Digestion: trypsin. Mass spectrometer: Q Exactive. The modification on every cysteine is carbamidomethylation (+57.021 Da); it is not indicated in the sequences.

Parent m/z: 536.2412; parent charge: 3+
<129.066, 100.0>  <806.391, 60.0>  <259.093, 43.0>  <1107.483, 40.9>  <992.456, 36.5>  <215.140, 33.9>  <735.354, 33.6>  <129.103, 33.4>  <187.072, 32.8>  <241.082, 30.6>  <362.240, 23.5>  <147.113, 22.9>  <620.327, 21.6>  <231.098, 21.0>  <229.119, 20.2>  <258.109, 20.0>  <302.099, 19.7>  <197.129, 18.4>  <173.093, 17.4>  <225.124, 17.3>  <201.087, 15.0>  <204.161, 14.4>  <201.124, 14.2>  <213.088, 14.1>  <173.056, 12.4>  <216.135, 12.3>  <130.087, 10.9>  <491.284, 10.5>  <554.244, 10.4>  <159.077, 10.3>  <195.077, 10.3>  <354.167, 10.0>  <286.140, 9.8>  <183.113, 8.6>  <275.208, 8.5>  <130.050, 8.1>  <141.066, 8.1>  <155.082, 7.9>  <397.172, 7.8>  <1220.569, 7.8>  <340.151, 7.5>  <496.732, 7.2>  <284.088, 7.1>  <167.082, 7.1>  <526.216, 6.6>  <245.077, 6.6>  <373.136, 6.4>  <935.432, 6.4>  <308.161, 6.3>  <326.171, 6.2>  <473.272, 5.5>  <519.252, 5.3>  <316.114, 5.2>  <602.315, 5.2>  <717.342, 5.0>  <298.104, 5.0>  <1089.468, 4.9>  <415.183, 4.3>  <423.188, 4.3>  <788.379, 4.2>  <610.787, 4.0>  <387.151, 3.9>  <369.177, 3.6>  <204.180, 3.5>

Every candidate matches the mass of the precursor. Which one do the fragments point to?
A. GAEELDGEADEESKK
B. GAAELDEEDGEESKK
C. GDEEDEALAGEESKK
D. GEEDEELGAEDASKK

Answer: A, GAEELDGEADEESKK.

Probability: 99%
Peak identities:
129.066 → b(2)
129.103 → y(1)-H2O
130.087 → y(1)-NH3
147.113 → y(1)
159.077 → GE-CO internal
173.056 → DG internal
173.093 → AE-CO internal
187.072 → GE internal
201.087 → AE internal
201.124 → LD-CO internal
216.135 → SK internal
229.119 → LD internal
231.098 → EE-CO internal
241.082 → EE-H2O internal
245.077 → DE internal
258.109 → b(3)
259.093 → EE internal
275.208 → y(2)
284.088 → DGE-H2O internal
286.140 → LDG internal
298.104 → EAD-H2O internal
302.099 → DGE internal
316.114 → EAD internal
362.240 → y(3)
373.136 → DGEA internal
387.151 → b(4)
415.183 → ELDG internal
473.272 → y(4)-H2O
491.284 → y(4)
496.732 → y(9)^2
554.244 → y(10)^2
602.315 → y(5)-H2O
610.787 → y(11)^2
620.327 → y(5)
717.342 → y(6)-H2O
735.354 → y(6)
788.379 → y(7)-H2O
806.391 → y(7)
935.432 → y(8)
992.456 → y(9)
1089.468 → y(10)-H2O
1107.483 → y(10)
1220.569 → y(11)